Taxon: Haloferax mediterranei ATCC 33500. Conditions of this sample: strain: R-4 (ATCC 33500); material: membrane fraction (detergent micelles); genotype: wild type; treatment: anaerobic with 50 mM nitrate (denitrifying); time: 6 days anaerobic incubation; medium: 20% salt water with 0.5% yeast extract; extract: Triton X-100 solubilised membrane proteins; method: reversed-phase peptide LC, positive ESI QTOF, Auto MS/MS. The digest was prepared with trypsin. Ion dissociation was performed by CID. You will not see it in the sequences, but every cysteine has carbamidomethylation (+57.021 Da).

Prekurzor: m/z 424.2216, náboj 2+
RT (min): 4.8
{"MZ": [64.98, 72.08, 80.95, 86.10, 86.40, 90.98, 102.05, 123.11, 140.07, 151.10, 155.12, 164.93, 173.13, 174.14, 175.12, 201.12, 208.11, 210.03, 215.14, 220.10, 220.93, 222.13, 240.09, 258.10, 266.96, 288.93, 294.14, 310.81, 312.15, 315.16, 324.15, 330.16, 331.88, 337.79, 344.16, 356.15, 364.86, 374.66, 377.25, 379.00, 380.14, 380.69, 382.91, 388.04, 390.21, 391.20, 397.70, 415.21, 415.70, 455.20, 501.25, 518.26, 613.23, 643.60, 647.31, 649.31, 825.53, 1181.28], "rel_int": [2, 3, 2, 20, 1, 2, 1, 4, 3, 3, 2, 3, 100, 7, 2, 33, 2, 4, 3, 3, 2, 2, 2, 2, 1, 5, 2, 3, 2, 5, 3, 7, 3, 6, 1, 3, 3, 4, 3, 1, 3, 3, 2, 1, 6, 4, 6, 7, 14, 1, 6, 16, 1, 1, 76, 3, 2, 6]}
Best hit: SIEQSQR, moderate, 75%
Precursor neutral mass: 846.429 Da
Annotated peaks:
y1 175.12
y3 390.21
y4 518.26
y5 647.31
y5²⁺ 324.15
y6²⁺ 380.69
b2 201.12
b3 330.16
y4-NH3 501.25
y5-H2O²⁺ 315.16
b3-H2O 312.15
a2 173.13
p-H2O²⁺ 415.21
p-NH3²⁺ 415.70
L/I immonium 86.10
E immonium 102.05